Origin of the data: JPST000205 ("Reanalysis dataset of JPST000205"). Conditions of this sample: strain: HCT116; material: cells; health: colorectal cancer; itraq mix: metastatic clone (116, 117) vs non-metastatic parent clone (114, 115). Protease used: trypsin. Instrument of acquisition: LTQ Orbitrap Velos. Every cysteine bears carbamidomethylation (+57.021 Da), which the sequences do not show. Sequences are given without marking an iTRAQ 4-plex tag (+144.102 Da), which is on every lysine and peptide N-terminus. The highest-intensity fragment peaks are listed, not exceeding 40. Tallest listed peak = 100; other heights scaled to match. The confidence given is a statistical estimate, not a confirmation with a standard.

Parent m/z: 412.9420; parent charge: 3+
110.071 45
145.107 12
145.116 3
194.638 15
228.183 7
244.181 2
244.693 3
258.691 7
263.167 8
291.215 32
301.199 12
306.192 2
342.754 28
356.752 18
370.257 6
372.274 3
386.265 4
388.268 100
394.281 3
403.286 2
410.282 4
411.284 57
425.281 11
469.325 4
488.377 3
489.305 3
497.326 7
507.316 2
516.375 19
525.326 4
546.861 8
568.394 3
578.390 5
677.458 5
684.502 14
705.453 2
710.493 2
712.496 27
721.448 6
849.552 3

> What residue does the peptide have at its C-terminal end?
Lysine, symbol K.

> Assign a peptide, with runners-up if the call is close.
VKPVHPK, 0.98

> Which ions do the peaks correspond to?
110.071 (H immonium), 194.638 (y2++), 244.181 (b1), 258.691 (b2++), 263.167 (y3++), 291.215 (y1), 356.752 (b4++), 370.257 (y2-H2O), 388.268 (y2), 425.281 (b5++), 469.325 (internal KPV), 488.377 (a2), 497.326 (y6++), 507.316 (y3-H2O), 516.375 (b2), 525.326 (y3), 684.502 (a4), 712.496 (b4), 721.448 (y5), 849.552 (b5)

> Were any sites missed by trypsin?
The peptide contains none.

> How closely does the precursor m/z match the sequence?
The error is -3.0 ppm, given a calculated m/z of 412.9433.

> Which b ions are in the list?
b1, b2, b4 and b5.